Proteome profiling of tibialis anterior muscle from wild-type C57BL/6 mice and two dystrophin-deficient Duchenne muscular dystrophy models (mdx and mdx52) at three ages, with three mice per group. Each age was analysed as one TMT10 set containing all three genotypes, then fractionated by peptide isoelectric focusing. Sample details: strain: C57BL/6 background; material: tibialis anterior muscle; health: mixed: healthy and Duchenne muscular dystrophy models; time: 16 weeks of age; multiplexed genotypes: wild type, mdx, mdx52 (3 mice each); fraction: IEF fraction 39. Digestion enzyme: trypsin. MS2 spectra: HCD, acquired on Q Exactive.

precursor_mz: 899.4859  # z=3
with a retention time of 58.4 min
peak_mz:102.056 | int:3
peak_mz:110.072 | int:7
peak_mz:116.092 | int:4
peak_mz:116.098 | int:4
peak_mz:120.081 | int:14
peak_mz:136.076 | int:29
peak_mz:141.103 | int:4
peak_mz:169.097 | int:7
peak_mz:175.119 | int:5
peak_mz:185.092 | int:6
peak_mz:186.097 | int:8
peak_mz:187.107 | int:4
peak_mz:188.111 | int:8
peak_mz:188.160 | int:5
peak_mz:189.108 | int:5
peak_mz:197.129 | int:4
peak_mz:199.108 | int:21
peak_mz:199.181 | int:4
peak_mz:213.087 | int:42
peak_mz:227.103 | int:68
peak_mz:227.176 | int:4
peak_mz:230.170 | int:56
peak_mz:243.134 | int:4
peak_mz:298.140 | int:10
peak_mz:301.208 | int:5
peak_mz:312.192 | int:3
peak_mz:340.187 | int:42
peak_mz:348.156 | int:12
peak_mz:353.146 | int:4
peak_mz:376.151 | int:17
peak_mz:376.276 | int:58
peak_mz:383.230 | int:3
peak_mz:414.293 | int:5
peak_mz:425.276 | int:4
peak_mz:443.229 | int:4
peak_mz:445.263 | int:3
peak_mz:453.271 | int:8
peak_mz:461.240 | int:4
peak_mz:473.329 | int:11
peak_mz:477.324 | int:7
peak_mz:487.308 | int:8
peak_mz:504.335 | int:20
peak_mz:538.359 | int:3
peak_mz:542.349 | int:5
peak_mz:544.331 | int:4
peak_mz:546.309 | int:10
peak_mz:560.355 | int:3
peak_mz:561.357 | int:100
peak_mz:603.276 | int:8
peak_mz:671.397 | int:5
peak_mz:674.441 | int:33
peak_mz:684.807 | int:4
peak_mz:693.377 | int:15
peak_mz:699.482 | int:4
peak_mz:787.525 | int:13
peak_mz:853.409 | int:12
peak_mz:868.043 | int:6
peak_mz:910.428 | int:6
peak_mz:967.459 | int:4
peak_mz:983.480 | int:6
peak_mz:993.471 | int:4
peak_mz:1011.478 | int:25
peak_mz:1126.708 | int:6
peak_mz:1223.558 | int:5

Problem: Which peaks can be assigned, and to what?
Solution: 376.276 = y1, 504.335 = y2, 561.357 = y3, 674.441 = y4, 787.525 = y5, 1126.708 = y8, 445.263 = b2, 546.309 = b3, 693.377 = b4, 853.409 = b5, 910.428 = b6, 1011.478 = b7, 1223.558 = b9, 487.308 = y2-NH3, 544.331 = y3-NH3, 993.471 = b7-H2O, 983.480 = a7, 141.103 = int(AP-CO), 169.097 = int(AP), 185.092 = int(PD-CO), 199.108 = int(TP), 199.181 = int(IL-CO), 213.087 = int(PD), 227.103 = int(PE), 227.176 = int(IL), 243.134 = int(EI), 298.140 = int(APE), 340.187 = int(PEI), 376.151 = int(PDY), 453.271 = int(PEIL), 102.056 = E immonium, 120.081 = F immonium, 136.076 = Y immonium, 230.170 = intact tag

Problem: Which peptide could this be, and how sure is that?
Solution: [+229.1629]-TNTFC[+57.0215]GTPDYIAPEILLGQK[+229.1629] (prob. 99%)

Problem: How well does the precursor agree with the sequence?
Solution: Theoretical m/z = 899.4838, thus error = +2.3 ppm.

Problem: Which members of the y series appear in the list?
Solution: y1, y2, y3, y4, y5 and y8.